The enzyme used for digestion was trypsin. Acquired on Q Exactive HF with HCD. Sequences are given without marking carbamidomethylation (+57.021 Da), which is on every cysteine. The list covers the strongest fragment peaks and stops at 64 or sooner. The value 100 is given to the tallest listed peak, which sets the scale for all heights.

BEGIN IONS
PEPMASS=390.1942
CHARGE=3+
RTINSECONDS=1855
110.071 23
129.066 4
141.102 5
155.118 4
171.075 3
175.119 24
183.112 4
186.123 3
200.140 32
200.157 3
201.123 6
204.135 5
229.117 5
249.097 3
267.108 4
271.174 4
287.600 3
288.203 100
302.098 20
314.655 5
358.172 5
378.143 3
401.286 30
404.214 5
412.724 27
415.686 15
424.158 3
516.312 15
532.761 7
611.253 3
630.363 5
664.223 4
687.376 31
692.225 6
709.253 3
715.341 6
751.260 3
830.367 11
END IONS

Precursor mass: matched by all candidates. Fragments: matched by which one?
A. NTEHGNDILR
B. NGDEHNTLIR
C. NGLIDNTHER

A.

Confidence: 0.99
Assigned peaks: y1 = 175.119, y2 = 288.203, y3 = 401.286, y4 = 516.312, y5 = 630.363, y6 = 687.376, y7 2+ = 412.724, y2-NH3 = 271.174, y7-NH3 2+ = 404.214, b7-NH3 = 751.260, internal-DI-CO = 201.123, internal-DI = 229.117, internal-EH-H2O = 249.097, internal-EH = 267.108, internal-HGND = 424.158, immonium H = 110.071